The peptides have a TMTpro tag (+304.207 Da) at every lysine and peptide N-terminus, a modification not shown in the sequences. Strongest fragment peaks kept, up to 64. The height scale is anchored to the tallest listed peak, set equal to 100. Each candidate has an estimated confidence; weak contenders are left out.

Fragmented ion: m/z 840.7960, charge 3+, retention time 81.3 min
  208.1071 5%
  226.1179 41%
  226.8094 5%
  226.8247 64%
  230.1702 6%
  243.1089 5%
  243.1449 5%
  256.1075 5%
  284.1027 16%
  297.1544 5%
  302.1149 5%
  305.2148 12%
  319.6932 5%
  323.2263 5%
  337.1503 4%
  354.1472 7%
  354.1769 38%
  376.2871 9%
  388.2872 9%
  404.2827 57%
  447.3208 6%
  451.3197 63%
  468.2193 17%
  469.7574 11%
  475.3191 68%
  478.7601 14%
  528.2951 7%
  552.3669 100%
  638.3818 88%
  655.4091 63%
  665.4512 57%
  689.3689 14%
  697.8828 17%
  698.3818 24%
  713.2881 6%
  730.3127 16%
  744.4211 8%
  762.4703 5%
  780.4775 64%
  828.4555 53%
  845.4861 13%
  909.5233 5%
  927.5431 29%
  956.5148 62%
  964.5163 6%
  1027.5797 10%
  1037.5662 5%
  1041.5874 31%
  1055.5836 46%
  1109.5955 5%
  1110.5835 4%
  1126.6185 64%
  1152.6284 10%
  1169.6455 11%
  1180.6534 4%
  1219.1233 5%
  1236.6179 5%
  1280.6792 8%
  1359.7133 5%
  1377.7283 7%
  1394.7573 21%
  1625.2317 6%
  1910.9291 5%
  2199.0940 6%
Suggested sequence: VAYW[Trp->Kynurenin]QVAPQQNFDLTK (90%)
Chemical formula: C104[13C]14H180N24[15N]4O32 | Error: -0.3 ppm | Intensity explained: 77% | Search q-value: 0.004 | Organism: Bdellovibrio bacteriovorus | Order taken from the database: P8-Q9
Fragment annotation: {"226.1179": "int(PQ)", "243.1089": "int(QN)", "297.1544": "int(APQ)", "305.2148": "intact tag", "354.1472": "int(YW[Trp->Kynurenin])", "354.1769": "int(PQQ)", "376.2871": "a1", "404.2827": "b1", "447.3208": "a2", "451.3197": "y1", "468.2193": "int(PQQN)", "475.3191": "b2", "552.3669": "y2", "638.3818": "b3", "665.4512": "y3", "689.3689": "y9-NH3++", "697.8828": "y9++", "698.3818": "y9++ 13C", "730.3127": "int(PQQNFD)", "762.4703": "y4-H2O", "780.4775": "y4", "828.4555": "b4", "927.5431": "y5", "956.5148": "b5", "1037.5662": "b6-H2O", "1041.5874": "y6", "1055.5836": "b6", "1109.5955": "b7-NH3", "1126.6185": "b7", "1152.6284": "y7-NH3", "1169.6455": "y7", "1280.6792": "y8-NH3", "1377.7283": "y9-NH3", "1394.7573": "y9"}

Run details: Protease for the digest: trypsin. MS/MS acquired on Orbitrap Fusion Lumos.